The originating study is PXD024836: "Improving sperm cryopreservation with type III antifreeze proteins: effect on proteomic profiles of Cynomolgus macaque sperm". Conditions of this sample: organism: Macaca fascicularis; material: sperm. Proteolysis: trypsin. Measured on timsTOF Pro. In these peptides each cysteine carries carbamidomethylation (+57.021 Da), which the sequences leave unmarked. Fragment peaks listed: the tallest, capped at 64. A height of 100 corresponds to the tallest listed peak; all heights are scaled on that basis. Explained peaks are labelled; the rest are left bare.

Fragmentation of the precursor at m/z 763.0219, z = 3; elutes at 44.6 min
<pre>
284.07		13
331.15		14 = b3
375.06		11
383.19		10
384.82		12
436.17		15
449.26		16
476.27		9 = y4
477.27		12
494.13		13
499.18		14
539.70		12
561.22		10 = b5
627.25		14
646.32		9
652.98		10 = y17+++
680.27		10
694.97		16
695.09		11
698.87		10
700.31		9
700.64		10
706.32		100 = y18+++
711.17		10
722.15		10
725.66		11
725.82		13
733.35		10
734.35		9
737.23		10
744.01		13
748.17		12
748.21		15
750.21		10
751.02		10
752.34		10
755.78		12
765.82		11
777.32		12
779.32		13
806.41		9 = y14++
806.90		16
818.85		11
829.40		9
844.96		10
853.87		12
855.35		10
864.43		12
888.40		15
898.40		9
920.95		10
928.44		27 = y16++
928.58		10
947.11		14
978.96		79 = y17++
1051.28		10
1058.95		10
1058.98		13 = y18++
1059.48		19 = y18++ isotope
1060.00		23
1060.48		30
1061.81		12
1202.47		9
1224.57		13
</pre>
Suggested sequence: GLCTEDEDLKDDGHIITLDK, 0.85 / something else, 0.15
PTMs: only the fixed ones
Elemental formula: C95H155N25O38S
Monoisotopic mass: 2286.0686 Da
Error: -10.8 ppm
Share of listed intensity explained: 31%
Neutral mass: 2286.044 Da
Termini: one end was not made by the enzyme